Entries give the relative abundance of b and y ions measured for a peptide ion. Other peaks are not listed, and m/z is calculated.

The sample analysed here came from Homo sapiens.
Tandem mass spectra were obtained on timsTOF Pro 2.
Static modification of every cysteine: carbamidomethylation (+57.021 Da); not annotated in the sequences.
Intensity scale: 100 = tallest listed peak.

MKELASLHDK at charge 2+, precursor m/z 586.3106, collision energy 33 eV
262.1397 = 7 [y2]
399.1987 = 60 [y3]
573.3065 = 60 [b5]
599.3148 = 54 [y5]
670.3519 = 81 [y6]
773.4226 = 68 [b7]
783.4359 = 74 [y7]
910.4815 = 61 [b8]
912.4785 = 100 [y8]

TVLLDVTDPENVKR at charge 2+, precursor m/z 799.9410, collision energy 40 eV
314.2074 = 13 [b3]
427.2915 = 38 [b4]
516.3253 = 21 [y4]
542.3184 = 37 [b5]
641.3868 = 25 [b6]
742.4206 = 100 [y6]
742.4345 = 49 [b7]
857.4476 = 42 [y7]
857.4615 = 46 [b8]
958.4952 = 28 [y8]
1057.5636 = 19 [y9]
1083.5569 = 16 [b10]
1172.5906 = 16 [y10]
1285.6747 = 24 [y11]
1296.6682 = 15 [b12]
1398.7587 = 28 [y12]

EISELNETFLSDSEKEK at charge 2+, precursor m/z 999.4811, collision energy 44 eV
459.2086 = 52 [b4]
620.3250 = 100 [y5]
815.3781 = 60 [b7]
822.3840 = 64 [y7]
1082.5364 = 56 [y9]
1263.6104 = 47 [b11]
1312.6267 = 57 [y11]

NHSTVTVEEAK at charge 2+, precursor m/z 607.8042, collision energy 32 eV
252.1091 = 78 [b2]
339.1411 = 56 [b3]
347.1925 = 86 [y3]
476.2351 = 64 [y4]
539.2573 = 26 [b5]
640.3049 = 45 [b6]
676.3512 = 38 [y6]
775.4196 = 31 [y7]
868.4159 = 100 [b8]
876.4673 = 24 [y8]
963.4993 = 97 [y9]
997.4585 = 42 [b9]
1068.4956 = 53 [b10]

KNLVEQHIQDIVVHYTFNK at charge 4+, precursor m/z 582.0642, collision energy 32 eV
405.2007 = 48 [y6^2+]
408.2242 = 43 [y3]
509.2718 = 28 [y4]
603.3173 = 35 [b10^2+]
659.8593 = 44 [b11^2+]
672.3351 = 100 [y5]
682.3539 = 25 [y11^2+]
709.3936 = 42 [b12^2+]
712.3988 = 25 [b6]
738.8959 = 48 [y12^2+]
809.3940 = 42 [y6]
849.4577 = 36 [b7]
1007.5309 = 27 [y8]
1120.6150 = 21 [y9]
1417.7798 = 33 [b12]

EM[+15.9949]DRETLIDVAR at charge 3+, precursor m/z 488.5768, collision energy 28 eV
345.2245 = 92 [y3]
389.6554 = 45 [b6^2+]
460.2514 = 100 [y4]
536.8091 = 41 [y9^2+]
573.3355 = 85 [y5]
594.3226 = 46 [y10^2+]
667.8403 = 26 [y11^2+]
686.4196 = 28 [y6]
778.3036 = 27 [b6]
787.4672 = 20 [y7]
891.3876 = 22 [b7]
1004.4717 = 25 [b8]

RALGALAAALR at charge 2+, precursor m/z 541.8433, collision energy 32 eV
288.2030 = 43 [y2]
359.2401 = 29 [y3]
469.2881 = 100 [b5]
501.3144 = 90 [y5]
582.3722 = 48 [b6]
614.3984 = 43 [y6]
653.4093 = 65 [b7]
724.4464 = 28 [b8]
742.4570 = 42 [y8]
795.4835 = 53 [b9]
855.5411 = 39 [y9]
908.5676 = 73 [b10]
926.5782 = 51 [y10]

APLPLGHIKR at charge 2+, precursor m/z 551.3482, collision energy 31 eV
416.2980 = 16 [y3]
549.3395 = 40 [b6]
553.3569 = 46 [y4]
610.3784 = 71 [y5]
723.4624 = 67 [y6]
820.5152 = 100 [y7]
927.5775 = 44 [b9]
933.5992 = 53 [y8]
1030.6520 = 30 [y9]